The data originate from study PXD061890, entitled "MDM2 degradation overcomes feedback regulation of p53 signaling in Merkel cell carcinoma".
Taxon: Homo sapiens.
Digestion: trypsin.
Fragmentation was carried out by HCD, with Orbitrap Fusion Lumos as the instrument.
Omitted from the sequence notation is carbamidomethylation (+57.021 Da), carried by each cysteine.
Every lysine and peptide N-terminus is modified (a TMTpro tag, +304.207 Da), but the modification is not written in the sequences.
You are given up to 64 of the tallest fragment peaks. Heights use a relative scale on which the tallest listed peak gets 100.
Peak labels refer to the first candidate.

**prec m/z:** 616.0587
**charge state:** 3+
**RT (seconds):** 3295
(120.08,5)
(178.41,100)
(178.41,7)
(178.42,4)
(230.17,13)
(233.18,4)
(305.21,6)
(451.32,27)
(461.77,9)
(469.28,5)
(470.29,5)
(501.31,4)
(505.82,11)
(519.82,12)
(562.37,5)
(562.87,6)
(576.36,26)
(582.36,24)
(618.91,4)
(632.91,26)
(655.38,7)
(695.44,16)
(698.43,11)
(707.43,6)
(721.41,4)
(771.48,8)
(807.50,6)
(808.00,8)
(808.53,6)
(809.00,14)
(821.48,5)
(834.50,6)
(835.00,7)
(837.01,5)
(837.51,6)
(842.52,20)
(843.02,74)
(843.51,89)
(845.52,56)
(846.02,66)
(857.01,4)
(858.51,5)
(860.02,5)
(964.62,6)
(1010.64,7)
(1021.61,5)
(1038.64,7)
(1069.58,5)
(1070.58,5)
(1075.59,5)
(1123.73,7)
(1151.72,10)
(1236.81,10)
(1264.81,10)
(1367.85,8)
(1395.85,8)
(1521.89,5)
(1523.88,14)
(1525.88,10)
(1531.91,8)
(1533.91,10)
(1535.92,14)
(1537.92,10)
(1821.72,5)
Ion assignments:
451.32  y1
582.36  y2
695.44  y3
808.53  y4
964.62  y6
470.29  b7^2
1038.64  b8
519.82  b8^2
1151.72  b9
576.36  b9^2
1264.81  b10
632.91  b10^2
1395.85  b11
698.43  b11^2
501.31  b2-17
655.38  b4-17
461.77  b7-17^2
1021.61  b8-17
1010.64  a8
1123.73  a9
1236.81  a10
1367.85  a11
305.21  whole tag
Rank 1: GRPGPIGVLLMK
Confidence: 99%
Calculated mass: 1845.1519 Da
Intensity explained: 28%
Organism: Homo sapiens